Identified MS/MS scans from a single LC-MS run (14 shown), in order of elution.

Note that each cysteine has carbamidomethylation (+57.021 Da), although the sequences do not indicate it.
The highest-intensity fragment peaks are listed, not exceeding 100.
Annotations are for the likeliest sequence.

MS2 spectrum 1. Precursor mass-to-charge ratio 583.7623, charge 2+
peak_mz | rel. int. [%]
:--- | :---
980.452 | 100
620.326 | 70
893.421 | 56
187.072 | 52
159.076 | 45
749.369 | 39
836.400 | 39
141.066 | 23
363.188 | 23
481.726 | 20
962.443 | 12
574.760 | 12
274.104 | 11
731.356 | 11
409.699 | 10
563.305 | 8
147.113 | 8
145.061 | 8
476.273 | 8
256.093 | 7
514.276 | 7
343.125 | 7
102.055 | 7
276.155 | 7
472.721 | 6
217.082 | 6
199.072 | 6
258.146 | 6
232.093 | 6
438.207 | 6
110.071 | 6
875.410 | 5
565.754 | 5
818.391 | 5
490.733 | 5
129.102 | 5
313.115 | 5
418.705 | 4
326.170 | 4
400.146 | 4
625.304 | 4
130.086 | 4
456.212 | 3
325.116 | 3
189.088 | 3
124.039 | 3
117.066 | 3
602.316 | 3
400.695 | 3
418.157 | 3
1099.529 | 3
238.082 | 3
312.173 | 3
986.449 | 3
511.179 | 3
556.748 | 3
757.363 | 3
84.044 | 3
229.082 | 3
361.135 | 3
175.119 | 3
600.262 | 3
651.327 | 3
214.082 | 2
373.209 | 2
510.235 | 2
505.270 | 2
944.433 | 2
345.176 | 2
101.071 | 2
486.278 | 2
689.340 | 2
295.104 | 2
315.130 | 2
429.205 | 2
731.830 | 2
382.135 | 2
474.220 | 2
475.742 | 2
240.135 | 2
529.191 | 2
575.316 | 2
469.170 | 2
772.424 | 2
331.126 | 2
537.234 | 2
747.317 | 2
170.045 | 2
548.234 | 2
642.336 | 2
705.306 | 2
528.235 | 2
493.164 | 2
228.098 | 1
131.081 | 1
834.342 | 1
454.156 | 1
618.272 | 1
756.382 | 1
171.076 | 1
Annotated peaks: 147.113 (y1), 276.155 (y2), 363.188 (y3), 476.273 (y4), 563.305 (y5), 620.326 (y6), 749.369 (y7), 836.400 (y8), 418.705 (y8 2+), 893.421 (y9), 980.452 (y10), 490.733 (y10 2+), 187.072 (b2), 274.104 (b3), 331.126 (b4), 418.157 (b5), 129.102 (y1-H2O), 130.086 (y1-NH3), 258.146 (y2-H2O), 345.176 (y3-H2O), 602.316 (y6-H2O), 731.356 (y7-H2O), 818.391 (y8-H2O), 409.699 (y8-H2O 2+), 875.410 (y9-H2O), 438.207 (y9-H2O 2+), 962.443 (y10-H2O), 481.726 (y10-H2O 2+), 256.093 (b3-H2O), 313.115 (b4-H2O), 400.146 (b5-H2O), 529.191 (b6-H2O), 159.076 (a2), 574.760 (precursor-H2O 2+), 117.066 (int. SG-CO), 145.061 (int. SG), 189.088 (int. ES-CO), 199.072 (int. ES-H2O), 214.082 (int. SGS-H2O), 217.082 (int. ES), 232.093 (int. SGS), 361.135 (int. ESGS), 84.044 (immonium E-H2O), 102.055 (immonium E)
Candidates, best first:
* GESGSEGSLSEK (firm, 99%)

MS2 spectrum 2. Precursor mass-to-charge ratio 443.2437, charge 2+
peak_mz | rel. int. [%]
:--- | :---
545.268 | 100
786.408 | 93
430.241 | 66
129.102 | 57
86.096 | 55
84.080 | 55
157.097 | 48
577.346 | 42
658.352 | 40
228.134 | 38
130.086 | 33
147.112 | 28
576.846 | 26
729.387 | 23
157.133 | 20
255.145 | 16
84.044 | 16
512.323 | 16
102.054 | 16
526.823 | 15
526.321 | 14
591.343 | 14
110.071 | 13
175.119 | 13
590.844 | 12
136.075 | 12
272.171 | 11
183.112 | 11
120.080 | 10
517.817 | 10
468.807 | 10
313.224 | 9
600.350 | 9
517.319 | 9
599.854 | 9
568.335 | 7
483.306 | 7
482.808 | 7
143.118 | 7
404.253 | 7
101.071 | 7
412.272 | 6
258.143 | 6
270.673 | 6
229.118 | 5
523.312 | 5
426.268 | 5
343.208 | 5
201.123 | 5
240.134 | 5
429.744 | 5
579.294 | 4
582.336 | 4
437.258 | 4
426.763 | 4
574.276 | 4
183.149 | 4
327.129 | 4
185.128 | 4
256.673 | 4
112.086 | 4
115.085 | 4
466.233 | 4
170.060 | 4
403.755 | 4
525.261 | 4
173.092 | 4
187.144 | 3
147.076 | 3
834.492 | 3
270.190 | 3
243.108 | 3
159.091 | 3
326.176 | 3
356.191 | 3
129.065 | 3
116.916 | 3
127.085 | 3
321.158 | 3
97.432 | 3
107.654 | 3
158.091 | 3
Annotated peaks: 175.119 (y1), 272.171 (y2), 343.208 (y3), 430.241 (y4), 545.268 (y5), 658.352 (y6), 729.387 (y7), 786.408 (y8), 157.097 (b2), 228.134 (b3), 158.091 (y1-NH3), 255.145 (y2-NH3), 356.191 (y7-H2O 2+), 525.261 (b6-H2O), 129.102 (a2), 101.071 (int. GA-CO), 129.065 (int. GA), 157.133 (int. AI-CO), 185.128 (int. AI), 201.123 (int. ID-CO), 229.118 (int. ID), 86.096 (immonium L/I), 112.086 (immonium R-NH3)
Candidates, best first:
* VGAIDSAPR (firm, 99%)

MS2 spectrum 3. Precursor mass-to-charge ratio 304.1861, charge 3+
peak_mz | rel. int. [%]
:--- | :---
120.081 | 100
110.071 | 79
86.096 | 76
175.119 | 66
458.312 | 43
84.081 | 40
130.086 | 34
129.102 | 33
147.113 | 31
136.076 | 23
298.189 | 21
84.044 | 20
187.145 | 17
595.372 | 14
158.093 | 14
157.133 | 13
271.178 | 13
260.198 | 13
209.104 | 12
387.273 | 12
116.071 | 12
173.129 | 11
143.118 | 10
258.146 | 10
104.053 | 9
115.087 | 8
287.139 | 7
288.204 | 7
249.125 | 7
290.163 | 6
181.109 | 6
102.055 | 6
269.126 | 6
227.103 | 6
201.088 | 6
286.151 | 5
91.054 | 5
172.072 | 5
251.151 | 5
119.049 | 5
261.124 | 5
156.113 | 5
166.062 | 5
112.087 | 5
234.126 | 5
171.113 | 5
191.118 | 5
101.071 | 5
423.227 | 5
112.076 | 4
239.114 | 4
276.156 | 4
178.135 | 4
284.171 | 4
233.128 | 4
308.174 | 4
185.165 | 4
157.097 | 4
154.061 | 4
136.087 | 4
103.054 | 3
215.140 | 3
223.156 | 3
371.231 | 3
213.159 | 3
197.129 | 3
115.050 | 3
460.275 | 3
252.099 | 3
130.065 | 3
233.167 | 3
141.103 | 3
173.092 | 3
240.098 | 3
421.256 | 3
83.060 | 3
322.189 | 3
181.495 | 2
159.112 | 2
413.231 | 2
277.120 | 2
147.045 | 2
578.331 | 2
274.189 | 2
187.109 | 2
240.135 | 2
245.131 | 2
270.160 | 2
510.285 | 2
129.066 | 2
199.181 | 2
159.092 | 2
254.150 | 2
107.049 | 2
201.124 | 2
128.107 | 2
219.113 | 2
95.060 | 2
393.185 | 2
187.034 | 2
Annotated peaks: 175.119 (y1), 288.204 (y2), 387.273 (y3), 458.312 (y4), 595.372 (y5), 298.189 (y5 2+), 158.093 (y1-NH3), 271.178 (y2-NH3), 308.174 (int. HAV), 322.189 (int. LHA), 421.256 (int. LHAV), 86.096 (immonium L/I), 110.071 (immonium H), 112.087 (immonium R-NH3)
Candidates, best first:
* TTLHAVLR (firm, 98%)

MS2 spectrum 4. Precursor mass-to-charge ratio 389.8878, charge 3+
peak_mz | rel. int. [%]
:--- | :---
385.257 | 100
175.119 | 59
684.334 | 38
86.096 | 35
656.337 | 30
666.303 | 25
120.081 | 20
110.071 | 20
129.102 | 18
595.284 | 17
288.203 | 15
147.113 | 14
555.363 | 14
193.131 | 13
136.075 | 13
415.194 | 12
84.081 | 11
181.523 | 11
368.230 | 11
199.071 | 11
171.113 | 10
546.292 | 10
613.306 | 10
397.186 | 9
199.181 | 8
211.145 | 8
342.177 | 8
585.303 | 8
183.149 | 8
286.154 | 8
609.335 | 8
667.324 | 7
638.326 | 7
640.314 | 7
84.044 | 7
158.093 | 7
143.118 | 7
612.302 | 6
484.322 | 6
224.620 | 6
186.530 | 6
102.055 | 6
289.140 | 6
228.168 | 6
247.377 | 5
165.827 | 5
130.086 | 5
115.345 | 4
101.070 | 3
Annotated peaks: 175.119 (y1), 288.203 (y2), 385.257 (y3), 193.131 (y3 2+), 484.322 (y4), 555.363 (y5), 286.154 (b2), 415.194 (b3), 613.306 (b5), 684.334 (b6), 158.093 (y1-NH3), 368.230 (y3-NH3), 397.186 (b3-H2O), 595.284 (b5-H2O), 102.055 (a1), 585.303 (a5), 656.337 (a6), 143.118 (int. AV-CO), 171.113 (int. AV), 183.149 (int. PL-CO), 211.145 (int. PL), 84.044 (immonium E-H2O), 86.096 (immonium L/I)
Candidates, best first:
* EREPTAVPLR (firm, 99%)

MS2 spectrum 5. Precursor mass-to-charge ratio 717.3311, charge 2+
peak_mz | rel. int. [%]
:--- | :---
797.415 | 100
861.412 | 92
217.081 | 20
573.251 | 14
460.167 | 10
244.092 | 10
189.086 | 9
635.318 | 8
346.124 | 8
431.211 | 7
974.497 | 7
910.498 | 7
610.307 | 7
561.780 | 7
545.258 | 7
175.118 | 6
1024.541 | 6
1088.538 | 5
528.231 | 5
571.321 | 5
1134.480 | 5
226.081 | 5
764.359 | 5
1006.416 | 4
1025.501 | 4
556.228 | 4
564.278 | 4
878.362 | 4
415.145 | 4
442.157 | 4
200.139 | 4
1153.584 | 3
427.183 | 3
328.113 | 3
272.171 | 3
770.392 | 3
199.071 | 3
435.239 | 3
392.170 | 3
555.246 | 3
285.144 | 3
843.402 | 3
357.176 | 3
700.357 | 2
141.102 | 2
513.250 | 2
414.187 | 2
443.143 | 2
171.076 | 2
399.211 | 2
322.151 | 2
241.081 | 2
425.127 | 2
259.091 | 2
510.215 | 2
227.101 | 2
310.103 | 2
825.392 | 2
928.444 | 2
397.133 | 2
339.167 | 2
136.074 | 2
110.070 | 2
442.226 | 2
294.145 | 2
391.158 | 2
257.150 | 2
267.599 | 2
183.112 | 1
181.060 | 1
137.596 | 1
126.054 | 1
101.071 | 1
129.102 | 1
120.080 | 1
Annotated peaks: 175.118 (y1), 322.151 (y2), 435.239 (y3), 564.278 (y4), 635.318 (y5), 764.359 (y6), 861.412 (y7), 431.211 (y7 2+), 974.497 (y8), 1088.538 (y9), 217.081 (b2), 346.124 (b3), 460.167 (b4), 573.251 (b5), 571.321 (y5-CH4SO), 700.357 (y6-CH4SO), 797.415 (y7-CH4SO), 843.402 (y7-H2O), 399.211 (y7-CH4SO 2+), 910.498 (y8-CH4SO), 1024.541 (y9-CH4SO), 1153.584 (y10-CH4SO), 199.071 (b2-H2O), 328.113 (b3-H2O), 442.157 (b4-H2O), 443.143 (b4-NH3), 555.246 (b5-H2O), 556.228 (b5-NH3), 189.086 (a2), 545.258 (a5), 226.081 (int. EN-H2O), 227.101 (int. PE), 241.081 (int. EE-H2O), 244.092 (int. EN), 259.091 (int. EE), 339.167 (int. ENL-H2O), 357.176 (int. ENL), 427.183 (int. PEAE)
Candidates, best first:
* SEENLPEAEIM[+15.9949]R (firm, 99%)

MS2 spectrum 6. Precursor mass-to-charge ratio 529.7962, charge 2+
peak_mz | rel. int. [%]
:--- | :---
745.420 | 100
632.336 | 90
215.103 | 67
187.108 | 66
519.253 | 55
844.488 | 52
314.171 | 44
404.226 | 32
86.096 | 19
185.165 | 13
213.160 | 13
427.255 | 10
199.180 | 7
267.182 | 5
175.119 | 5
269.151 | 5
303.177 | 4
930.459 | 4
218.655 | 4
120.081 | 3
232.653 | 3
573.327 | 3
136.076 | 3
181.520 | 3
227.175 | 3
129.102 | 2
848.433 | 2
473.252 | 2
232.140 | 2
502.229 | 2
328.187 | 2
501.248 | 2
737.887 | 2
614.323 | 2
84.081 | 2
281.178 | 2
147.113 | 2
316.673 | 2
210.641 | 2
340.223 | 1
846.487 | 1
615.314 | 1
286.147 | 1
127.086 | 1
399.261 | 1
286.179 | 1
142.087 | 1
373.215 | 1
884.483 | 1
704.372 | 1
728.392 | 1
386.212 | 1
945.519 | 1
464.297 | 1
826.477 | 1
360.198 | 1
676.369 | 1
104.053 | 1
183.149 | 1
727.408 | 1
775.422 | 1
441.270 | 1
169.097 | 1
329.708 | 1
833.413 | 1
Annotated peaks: 175.119 (y1), 232.140 (y2), 303.177 (y3), 404.226 (y4), 519.253 (y5), 632.336 (y6), 316.673 (y6 2+), 745.420 (y7), 373.215 (y7 2+), 844.488 (y8), 215.103 (b2), 314.171 (b3), 427.255 (b4), 386.212 (y4-H2O), 502.229 (y5-NH3), 614.323 (y6-H2O), 615.314 (y6-NH3), 727.408 (y7-H2O), 728.392 (y7-NH3), 826.477 (y8-H2O), 187.108 (a2), 286.179 (a3), 399.261 (a4), 185.165 (int. VL-CO), 199.180 (int. LI-CO), 213.160 (int. VL), 227.175 (int. LI), 441.270 (int. VLID), 86.096 (immonium L/I)
Candidates, best first:
* DVVLIDTAGR (firm, 99%)

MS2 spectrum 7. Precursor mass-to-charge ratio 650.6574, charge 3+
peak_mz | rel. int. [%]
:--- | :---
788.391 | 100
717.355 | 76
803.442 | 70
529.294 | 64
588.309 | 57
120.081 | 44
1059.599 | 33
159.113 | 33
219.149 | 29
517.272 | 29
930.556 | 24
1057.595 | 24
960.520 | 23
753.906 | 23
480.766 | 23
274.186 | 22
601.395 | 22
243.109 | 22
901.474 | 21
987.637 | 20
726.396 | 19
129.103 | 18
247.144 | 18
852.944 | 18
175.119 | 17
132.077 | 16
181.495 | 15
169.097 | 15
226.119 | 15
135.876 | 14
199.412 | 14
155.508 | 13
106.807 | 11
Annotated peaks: 175.119 (y1), 274.186 (y2), 517.272 (y4), 588.309 (y5), 717.355 (y6), 788.391 (y7), 901.474 (y8)
Candidates, best first:
* LPDKYAEMTLAEANEVR (good, 90%)

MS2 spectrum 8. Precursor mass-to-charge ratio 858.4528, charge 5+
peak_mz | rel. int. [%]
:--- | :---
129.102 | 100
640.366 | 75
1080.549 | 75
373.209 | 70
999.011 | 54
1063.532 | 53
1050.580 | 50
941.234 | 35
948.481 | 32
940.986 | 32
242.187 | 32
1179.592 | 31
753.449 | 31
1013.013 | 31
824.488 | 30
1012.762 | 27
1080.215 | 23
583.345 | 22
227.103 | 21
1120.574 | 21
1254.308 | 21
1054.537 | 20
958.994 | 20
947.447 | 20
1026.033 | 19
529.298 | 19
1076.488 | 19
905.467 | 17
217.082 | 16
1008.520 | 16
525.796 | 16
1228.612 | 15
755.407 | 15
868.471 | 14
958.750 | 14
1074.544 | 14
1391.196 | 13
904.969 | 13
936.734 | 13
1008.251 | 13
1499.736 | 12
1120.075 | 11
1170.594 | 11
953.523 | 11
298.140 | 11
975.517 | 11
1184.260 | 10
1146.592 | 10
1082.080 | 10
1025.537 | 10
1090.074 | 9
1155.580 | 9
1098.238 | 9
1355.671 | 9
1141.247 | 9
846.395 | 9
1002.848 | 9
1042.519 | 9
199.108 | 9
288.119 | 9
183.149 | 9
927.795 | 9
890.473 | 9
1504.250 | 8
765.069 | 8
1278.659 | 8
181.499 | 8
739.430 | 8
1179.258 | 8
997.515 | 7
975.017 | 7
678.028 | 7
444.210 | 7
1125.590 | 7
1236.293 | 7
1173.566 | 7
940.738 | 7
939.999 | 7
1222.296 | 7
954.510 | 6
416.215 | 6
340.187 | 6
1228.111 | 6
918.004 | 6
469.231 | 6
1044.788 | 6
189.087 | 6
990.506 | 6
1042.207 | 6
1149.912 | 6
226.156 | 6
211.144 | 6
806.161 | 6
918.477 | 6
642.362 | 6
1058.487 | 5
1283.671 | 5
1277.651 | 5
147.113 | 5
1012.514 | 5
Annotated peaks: 147.113 (y1), 373.209 (y3), 583.345 (y5), 640.366 (y6), 753.449 (y7), 824.488 (y8), 953.523 (y9), 1050.580 (y10), 525.796 (y10 2+), 904.969 (y17 2+), 948.481 (y18 2+), 999.011 (y19 2+), 1063.532 (y20 2+), 1120.075 (y21 2+), 1170.594 (y22 2+), 1228.111 (y23 2+), 1277.651 (y24 2+), 242.187 (b2), 529.298 (b5), 739.430 (b7), 868.471 (b8), 997.515 (b9), 1155.580 (b11), 1283.671 (b12), 975.017 (b18 2+), 1025.537 (b19 2+), 1082.080 (b20 2+), 1146.592 (b21 2+), 1080.215 (b30 3+), 1179.258 (b33 3+), 129.102 (y1-H2O), 990.506 (y19-NH3 2+), 1054.537 (y20-H2O 2+), 1080.549 (b10-H2O), 183.149 (int. PL-CO), 189.087 (int. TS), 199.108 (int. PE-CO), 211.144 (int. PL), 217.082 (int. SE), 226.156 (int. KP), 227.103 (int. PE), 288.119 (int. SEA), 298.140 (int. EAP), 340.187 (int. PLE), 416.215 (int. KSEA), 469.231 (int. PLEE), 905.467 (y17 2+ iso1), 975.517 (b18 2+ iso1), 1026.033 (b19 2+ iso1), 1120.574 (y21 2+ iso1), 1228.612 (y23 2+ iso1)
Candidates, best first:
* LKSEAPLEETGKPKPEVDTLETSATRVDTDPEALGPLPEK (good, 90%)

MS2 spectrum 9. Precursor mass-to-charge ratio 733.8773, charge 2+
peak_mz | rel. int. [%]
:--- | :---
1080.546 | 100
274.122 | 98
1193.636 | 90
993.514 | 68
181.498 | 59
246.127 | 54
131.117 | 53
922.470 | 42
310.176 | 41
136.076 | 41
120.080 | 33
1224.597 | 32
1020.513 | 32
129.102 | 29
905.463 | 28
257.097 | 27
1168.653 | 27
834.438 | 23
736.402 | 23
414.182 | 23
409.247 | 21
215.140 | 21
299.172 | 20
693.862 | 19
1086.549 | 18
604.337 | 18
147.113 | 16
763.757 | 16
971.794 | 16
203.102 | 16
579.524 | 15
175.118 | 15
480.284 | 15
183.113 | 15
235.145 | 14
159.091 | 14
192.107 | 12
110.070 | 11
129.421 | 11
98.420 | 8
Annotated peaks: 147.113 (y1), 310.176 (y2), 409.247 (y3), 480.284 (y4), 736.402 (y6), 922.470 (y7), 993.514 (y8), 1080.546 (y9), 1193.636 (y10), 274.122 (b2), 129.102 (y1-H2O), 905.463 (y7-NH3), 246.127 (a2), 299.172 (int. QAV), 136.076 (immonium Y), 159.091 (immonium W)
Candidates, best first:
* ICLSAWQQAVYK (firm, 99%)

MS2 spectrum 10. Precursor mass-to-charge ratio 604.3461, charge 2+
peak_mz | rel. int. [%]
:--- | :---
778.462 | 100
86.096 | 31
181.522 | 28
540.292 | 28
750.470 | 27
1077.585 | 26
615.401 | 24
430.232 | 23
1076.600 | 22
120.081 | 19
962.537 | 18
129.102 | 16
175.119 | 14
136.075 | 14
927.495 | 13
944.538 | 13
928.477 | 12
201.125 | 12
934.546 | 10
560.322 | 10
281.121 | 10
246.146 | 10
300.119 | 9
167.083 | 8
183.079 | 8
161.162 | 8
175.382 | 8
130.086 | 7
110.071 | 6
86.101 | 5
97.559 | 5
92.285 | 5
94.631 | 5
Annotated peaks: 246.146 (y2), 430.232 (y4), 615.401 (b5), 778.462 (b6), 962.537 (b8), 1076.600 (b9), 944.538 (b8-H2O), 750.470 (a6), 86.096 (immonium L/I), 120.081 (immonium F), 136.075 (immonium Y)
Candidates, best first:
* VRVFLYPSNI (good, 90%)

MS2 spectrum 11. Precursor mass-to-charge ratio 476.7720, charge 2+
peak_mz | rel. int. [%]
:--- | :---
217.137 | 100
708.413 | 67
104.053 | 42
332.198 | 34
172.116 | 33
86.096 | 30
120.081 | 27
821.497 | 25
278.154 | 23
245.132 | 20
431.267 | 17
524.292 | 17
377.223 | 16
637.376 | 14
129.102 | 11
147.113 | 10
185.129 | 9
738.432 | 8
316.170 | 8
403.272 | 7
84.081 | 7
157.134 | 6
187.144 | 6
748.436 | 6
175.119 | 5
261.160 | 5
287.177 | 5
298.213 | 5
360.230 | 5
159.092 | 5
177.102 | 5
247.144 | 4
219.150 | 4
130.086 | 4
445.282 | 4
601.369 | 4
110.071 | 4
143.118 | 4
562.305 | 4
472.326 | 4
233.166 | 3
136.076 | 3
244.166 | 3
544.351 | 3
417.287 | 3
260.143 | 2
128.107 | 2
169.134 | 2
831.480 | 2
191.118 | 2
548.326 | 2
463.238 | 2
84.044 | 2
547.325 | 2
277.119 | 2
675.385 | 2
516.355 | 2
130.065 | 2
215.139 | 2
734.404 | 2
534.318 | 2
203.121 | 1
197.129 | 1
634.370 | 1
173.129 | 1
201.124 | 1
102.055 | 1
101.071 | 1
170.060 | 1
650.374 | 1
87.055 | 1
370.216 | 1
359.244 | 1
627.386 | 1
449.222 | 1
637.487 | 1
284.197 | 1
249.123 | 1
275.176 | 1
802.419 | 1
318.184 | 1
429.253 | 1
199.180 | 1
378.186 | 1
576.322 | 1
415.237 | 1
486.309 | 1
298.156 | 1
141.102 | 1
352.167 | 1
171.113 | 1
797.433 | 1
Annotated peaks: 147.113 (y1), 278.154 (y2), 377.223 (y3), 524.292 (y4), 637.376 (y5), 708.413 (y6), 821.497 (y7), 245.132 (b2), 316.170 (b3), 429.253 (b4), 576.322 (b5), 675.385 (b6), 129.102 (y1-H2O), 130.086 (y1-NH3), 260.143 (y2-H2O), 298.156 (b3-H2O), 217.137 (a2), 548.326 (a5), 157.134 (int. LA-CO), 185.129 (int. LA), 219.150 (int. FV-CO), 233.166 (int. LF-CO), 247.144 (int. FV), 261.160 (int. LF), 298.213 (int. LAL), 332.198 (int. ALF), 360.230 (int. LFV), 378.186 (int. FVM), 431.267 (int. ALFV), 445.282 (int. LALF), 84.081 (immonium K-NH3), 86.096 (immonium L/I), 104.053 (immonium M), 120.081 (immonium F)
Candidates, best first:
* MLALFVMK (firm, 99%)

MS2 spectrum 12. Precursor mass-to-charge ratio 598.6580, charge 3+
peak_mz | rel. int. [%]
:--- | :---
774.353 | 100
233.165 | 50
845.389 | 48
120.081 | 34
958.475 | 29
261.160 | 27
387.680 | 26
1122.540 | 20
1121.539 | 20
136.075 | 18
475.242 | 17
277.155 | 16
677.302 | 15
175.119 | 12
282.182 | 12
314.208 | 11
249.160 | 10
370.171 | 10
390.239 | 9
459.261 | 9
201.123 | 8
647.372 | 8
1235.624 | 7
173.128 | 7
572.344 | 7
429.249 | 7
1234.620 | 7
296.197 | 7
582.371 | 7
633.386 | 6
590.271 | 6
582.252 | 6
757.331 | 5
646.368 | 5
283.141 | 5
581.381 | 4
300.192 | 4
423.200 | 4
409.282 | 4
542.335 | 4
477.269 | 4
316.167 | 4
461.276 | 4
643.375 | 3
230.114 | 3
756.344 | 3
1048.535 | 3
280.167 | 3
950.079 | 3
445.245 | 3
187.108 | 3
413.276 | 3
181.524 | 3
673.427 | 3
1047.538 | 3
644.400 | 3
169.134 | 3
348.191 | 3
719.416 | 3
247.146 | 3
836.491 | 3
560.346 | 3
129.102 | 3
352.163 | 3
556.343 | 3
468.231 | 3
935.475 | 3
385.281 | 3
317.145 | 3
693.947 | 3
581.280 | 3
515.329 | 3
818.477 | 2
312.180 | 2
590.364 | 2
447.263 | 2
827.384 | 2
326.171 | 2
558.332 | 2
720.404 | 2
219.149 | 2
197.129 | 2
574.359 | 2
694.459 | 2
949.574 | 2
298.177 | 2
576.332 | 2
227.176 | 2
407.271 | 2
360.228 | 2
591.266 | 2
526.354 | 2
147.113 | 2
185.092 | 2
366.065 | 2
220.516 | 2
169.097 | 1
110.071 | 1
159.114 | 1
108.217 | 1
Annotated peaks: 175.119 (y1), 312.180 (y2), 475.242 (y3), 590.271 (y4), 677.302 (y5), 774.353 (y6), 387.680 (y6 2+), 845.389 (y7), 423.200 (y7 2+), 958.475 (y8), 1121.539 (y9), 1234.620 (y10), 261.160 (b2), 360.228 (b3), 447.263 (b4), 560.346 (b5), 673.427 (b6), 836.491 (b7), 949.574 (b8), 756.344 (y6-H2O), 757.331 (y6-NH3), 827.384 (y7-H2O), 429.249 (b4-H2O), 542.335 (b5-H2O), 818.477 (b7-H2O), 233.165 (a2), 159.114 (int. VS-CO), 169.097 (int. AP), 173.128 (int. SI-CO), 185.092 (int. PS), 187.108 (int. VS), 201.123 (int. SI), 219.149 (int. FV-CO), 227.176 (int. IL), 247.146 (int. FV), 249.160 (int. LY-CO), 277.155 (int. LY), 282.182 (int. LAP), 296.197 (int. SIL-H2O), 300.192 (int. VSI), 314.208 (int. SIL), 348.191 (int. YLA), 390.239 (int. ILY), 413.276 (int. VSIL), 445.245 (int. YLAP), 461.276 (int. LYLA), 477.269 (int. SILY), 110.071 (immonium H), 120.081 (immonium F), 136.075 (immonium Y), 1122.540 (y9 iso1), 1235.624 (y10 iso1)
Candidates, best first:
* LFVSILYLAPSDYHR (firm, 99%)

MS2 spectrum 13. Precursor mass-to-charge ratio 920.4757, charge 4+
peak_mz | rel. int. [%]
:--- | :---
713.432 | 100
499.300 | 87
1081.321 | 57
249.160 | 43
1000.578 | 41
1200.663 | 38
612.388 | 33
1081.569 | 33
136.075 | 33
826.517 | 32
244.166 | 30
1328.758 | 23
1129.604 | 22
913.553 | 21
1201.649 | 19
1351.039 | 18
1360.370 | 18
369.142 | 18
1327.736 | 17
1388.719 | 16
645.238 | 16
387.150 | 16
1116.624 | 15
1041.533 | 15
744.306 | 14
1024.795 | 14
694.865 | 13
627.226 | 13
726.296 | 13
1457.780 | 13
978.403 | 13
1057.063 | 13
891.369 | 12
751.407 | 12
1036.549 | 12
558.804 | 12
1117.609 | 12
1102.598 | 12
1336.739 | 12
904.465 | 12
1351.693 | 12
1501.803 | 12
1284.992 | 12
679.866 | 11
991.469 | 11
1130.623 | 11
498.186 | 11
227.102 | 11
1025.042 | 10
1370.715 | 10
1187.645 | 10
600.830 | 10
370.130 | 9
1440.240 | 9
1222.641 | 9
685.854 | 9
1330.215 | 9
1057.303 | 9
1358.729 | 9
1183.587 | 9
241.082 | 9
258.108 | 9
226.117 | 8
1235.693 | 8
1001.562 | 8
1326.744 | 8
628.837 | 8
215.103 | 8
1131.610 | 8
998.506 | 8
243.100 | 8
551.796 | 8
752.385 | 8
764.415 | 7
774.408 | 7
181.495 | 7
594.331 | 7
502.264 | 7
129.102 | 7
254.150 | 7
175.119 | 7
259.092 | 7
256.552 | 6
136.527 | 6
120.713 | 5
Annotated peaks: 175.119 (y1), 499.300 (y4), 612.388 (y5), 713.432 (y6), 826.517 (y7), 913.553 (y8), 1000.578 (y9), 1129.604 (y10), 1200.663 (y11), 600.830 (y11 2+), 1117.609 (y21 2+), 259.092 (b2), 387.150 (b3), 645.238 (b5), 744.306 (b6), 891.369 (b7), 978.403 (b8), 241.082 (b2-H2O), 369.142 (b3-H2O), 370.130 (b3-NH3), 498.186 (b4-H2O), 627.226 (b5-H2O), 726.296 (b6-H2O), 226.117 (int. PQ), 258.108 (int. EQ)
Candidates, best first:
* EEQEEVFSPPASDTVHVVLASNIAESSLTLPQVR (good, 90%)

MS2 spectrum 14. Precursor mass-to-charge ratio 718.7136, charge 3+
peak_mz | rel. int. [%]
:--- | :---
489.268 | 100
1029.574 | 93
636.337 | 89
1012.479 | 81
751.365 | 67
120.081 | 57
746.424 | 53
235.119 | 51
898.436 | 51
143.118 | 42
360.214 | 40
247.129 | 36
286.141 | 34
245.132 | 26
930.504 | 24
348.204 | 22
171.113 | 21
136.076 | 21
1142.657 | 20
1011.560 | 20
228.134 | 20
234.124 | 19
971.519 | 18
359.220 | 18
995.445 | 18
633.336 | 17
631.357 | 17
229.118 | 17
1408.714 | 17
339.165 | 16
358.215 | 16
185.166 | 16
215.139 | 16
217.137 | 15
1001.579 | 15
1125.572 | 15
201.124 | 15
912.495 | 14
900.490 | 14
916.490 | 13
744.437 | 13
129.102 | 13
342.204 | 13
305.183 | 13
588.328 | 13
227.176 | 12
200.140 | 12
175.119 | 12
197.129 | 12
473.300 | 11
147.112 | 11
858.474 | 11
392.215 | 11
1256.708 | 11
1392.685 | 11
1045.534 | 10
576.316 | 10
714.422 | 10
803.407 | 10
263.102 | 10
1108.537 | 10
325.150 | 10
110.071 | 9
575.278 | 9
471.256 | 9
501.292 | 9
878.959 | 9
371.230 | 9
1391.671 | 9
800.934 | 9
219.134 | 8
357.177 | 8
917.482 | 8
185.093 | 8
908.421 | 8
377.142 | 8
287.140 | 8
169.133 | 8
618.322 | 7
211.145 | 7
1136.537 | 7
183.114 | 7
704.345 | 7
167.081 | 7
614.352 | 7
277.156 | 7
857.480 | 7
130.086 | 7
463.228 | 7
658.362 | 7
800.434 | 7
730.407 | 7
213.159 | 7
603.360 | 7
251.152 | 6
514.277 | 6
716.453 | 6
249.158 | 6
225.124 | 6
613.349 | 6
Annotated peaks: 147.112 (y1), 305.183 (y3), 392.215 (y4), 489.268 (y5), 636.337 (y6), 751.365 (y7), 898.436 (y8), 1012.479 (y9), 1125.572 (y10), 1408.714 (y13), 171.113 (b2), 286.141 (b3), 633.336 (b6), 746.424 (b7), 930.504 (b9), 1029.574 (b10), 1142.657 (b11), 1256.708 (b12), 129.102 (y1-H2O), 130.086 (y1-NH3), 200.140 (y2-H2O), 201.124 (y2-NH3), 471.256 (y5-H2O), 618.322 (y6-H2O), 995.445 (y9-NH3), 1108.537 (y10-NH3), 1391.671 (y13-NH3), 912.495 (b9-H2O), 1011.560 (b10-H2O), 143.118 (a2), 1001.579 (a10), 167.081 (int. PS-H2O), 185.093 (int. PS), 185.166 (int. VI-CO), 211.145 (int. IP), 213.159 (int. VI), 228.134 (int. IN), 229.118 (int. LD), 235.119 (int. PH), 251.152 (int. HL), 263.102 (int. FD), 342.204 (int. LDI), 348.204 (int. IPH), 463.228 (int. DIPH), 631.357 (int. PHLPSV), 658.362 (int. PSVINF), 110.071 (immonium H), 120.081 (immonium F), 1392.685 (y13-NH3 iso1)
Candidates, best first:
* GLDIPHLPSVINFDFPSSAK (firm, 99%)

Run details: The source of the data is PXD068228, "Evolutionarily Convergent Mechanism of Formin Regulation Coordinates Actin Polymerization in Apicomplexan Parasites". Sample origin: Toxoplasma gondii ME49. Sample conditions: strain: ME49; extract: in-gel tryptic digest. Digestion was done with trypsin. What were the spectra measured on? Orbitrap Eclipse.